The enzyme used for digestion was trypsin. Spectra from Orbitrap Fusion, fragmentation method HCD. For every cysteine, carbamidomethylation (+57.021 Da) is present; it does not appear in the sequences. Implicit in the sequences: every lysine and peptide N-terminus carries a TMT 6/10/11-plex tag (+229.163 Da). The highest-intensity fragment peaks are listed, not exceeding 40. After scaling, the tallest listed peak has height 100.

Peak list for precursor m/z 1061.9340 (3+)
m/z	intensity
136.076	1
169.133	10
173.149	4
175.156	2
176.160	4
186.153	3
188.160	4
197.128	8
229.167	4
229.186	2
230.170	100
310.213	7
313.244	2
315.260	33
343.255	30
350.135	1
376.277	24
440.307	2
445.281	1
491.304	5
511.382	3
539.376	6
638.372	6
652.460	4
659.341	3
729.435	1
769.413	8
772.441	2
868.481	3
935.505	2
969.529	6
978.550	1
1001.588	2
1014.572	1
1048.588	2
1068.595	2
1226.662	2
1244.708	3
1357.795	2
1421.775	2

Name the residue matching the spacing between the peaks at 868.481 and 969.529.
The two peaks differ by 101.048; this matches threonine (T), residue mass 101.048.

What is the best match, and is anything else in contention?
IPVLYGEVEKLEESAVTVMFDK, probability 0.99

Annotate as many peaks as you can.
cleaved tag 230.170, a_1 315.260, b_1 343.255, y_1 376.277, PV-CO internal 169.133, PV internal 197.128, y_4 769.413, PVL internal 310.213, y_3 638.372, y_6 969.529, b_3 539.376, y_2 491.304, b_4 652.460, y_5 868.481, PVLYGE internal 659.341, a_3 511.382, b_2 440.307, y_7 1068.595, b_7 1001.588, y_9 1226.662, EKLE internal 729.435, YGE internal 350.135, Imm-Y 136.076, b_14-NH3++ 1014.572

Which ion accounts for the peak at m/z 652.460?
The peak at m/z 652.460 is the ion b_4, which here means the first 4 residues (IPVL), charge 1+.

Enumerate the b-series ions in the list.
b1, b2, b3, b4 and b7.

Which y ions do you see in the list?
y1, y2, y3, y4, y5, y6, y7 and y9.

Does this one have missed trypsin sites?
The enzyme failed to cut after K10, giving a count of 1.